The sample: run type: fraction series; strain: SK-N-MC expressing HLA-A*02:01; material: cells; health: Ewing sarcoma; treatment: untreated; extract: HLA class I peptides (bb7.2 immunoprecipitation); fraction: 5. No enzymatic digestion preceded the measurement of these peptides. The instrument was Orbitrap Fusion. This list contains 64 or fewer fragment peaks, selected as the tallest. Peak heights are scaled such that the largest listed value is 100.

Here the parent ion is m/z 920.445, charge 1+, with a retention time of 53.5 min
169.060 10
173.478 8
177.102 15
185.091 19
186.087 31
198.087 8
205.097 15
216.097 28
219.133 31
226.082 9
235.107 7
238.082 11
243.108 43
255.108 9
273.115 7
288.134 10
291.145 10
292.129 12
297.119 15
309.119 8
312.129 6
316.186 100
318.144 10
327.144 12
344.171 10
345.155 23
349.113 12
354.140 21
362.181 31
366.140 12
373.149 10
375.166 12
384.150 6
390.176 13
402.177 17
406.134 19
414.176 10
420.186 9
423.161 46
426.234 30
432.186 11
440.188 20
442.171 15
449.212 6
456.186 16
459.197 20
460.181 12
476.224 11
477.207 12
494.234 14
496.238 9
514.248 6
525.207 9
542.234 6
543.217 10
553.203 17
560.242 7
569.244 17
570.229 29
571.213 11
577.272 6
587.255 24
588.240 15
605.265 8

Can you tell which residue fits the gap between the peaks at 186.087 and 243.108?
gap=57.021; residue=glycine (G); residue mass=57.021

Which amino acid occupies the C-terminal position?
Leucine or isoleucine [L/I].

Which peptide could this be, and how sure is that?
GQGFSQPSL
Est. probability: 99%
Other possibilities: none

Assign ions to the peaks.
b2	186.087
y2	219.133
b3	243.108
internal GFS	292.129
y3	316.186
a4	362.181
b4-NH3	373.149
b4	390.176
internal QGFS	420.186
y4-H2O	426.234
a5	449.212
b5-H2O	459.197
b5-NH3	460.181
b5	477.207
y5-NH3	514.248
a6	577.272
b6-H2O	587.255
b6-NH3	588.240
b6	605.265

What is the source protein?
Prolyl endopeptidase-like (PREPL, Q4J6C6), residues 544 to 552.